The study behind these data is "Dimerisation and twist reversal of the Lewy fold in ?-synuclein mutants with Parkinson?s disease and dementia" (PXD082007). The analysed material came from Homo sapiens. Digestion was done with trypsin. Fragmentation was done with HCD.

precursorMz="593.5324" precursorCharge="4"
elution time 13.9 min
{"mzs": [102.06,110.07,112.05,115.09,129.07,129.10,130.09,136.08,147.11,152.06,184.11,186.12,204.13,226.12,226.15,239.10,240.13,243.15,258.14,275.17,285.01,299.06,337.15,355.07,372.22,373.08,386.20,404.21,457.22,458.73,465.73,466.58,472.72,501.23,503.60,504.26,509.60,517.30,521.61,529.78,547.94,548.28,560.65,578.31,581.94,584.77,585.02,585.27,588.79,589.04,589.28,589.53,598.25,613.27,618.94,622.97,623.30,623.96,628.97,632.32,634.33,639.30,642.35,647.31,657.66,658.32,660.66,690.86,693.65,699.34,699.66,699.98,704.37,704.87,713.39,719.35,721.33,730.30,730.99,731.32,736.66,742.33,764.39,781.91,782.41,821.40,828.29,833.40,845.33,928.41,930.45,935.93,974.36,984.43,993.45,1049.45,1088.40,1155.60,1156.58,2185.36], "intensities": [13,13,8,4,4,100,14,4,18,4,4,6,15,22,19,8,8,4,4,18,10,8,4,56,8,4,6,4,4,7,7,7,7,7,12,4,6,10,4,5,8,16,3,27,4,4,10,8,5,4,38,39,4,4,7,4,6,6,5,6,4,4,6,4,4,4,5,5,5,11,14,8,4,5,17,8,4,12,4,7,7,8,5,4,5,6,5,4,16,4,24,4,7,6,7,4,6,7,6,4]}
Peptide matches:
1. KEQDNDDENKPKPNSDLEAGK, probability 99%
Mods: none
Formula: C96H155N29O41
Mass error: +2.9 ppm
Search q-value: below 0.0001
Taxon: Homo sapiens
Annotation:
mz,ion
102.06,E immonium
129.10,y1-H2O
130.09,y1-NH3
147.11,y1
186.12,y2-H2O
204.13,y2
240.13,b2-H2O
258.14,b2
275.17,y3
386.20,b3
404.21,y4
457.22,y9-NH3++
465.73,y9++
466.58,y13+++
501.23,b4
509.60,y14+++
517.30,y5
529.78,y10++
547.94,y15+++
578.31,y11++
589.04,precursor-H2O++++
589.28,precursor-NH3++++
589.53,precursor-NH3++++ 13C
598.25,b5-NH3
618.94,b16+++
632.32,y6
642.35,y12++
690.86,y13-NH3++
699.66,b18+++
719.35,y7
721.33,b12++
730.30,b6
742.33,b20+++
821.40,y15++
828.29,b7-NH3
833.40,y8
845.33,b7
930.45,y9
935.93,y17++
974.36,b8
984.43,b17++
993.45,y18++
1088.40,b9
1155.60,y11